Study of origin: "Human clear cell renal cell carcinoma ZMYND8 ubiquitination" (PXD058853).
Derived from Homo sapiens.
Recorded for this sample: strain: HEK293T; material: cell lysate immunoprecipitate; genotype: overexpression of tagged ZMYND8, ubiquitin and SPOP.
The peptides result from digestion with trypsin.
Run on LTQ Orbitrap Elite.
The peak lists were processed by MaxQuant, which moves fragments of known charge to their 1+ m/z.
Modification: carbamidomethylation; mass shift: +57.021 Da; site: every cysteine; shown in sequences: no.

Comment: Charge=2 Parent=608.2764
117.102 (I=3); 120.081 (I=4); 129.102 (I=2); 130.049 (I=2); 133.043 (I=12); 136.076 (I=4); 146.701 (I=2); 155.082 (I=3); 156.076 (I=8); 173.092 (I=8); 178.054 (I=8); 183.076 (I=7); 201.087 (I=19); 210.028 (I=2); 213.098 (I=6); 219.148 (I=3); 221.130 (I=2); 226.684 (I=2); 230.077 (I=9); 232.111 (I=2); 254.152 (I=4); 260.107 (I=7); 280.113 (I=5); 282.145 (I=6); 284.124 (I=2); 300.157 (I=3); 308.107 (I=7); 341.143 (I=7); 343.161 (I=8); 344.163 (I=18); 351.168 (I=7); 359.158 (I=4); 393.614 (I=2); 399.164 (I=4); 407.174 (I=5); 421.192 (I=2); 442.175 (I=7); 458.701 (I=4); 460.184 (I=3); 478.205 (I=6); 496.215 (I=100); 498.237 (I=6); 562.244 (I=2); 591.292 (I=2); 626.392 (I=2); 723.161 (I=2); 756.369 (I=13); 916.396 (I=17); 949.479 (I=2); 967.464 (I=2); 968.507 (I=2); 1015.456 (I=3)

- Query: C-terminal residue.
  H = histidine.

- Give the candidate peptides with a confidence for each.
  EAVCFIPGEGH, confident, 99%

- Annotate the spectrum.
  y1+ +H (156.076), y2+ +G (213.098), y4+ +GE (399.164), y5+ +P (496.215), y7+ +FI (756.369), y8+ +C (916.396), y8++ (458.701), y9+ +V (1015.456), b2+ +EA (201.087), b3+ +V (300.157), b4+ +C (460.184), y5-H2O+ (478.205), y6-H2O+ (591.292), b2-H2O+ (183.076), b3-H2O+ (282.145), b4-H2O+ (442.175), a2+ (173.092), internal PG (155.082), internal VC-CO (232.111), internal VC (260.107), internal CF-CO (280.113), internal PGE (284.124), internal CF (308.107), internal PGEG (341.143), internal VCF (407.174), internal CFI (421.192), immonium F (120.081), immonium C(cam) (133.043)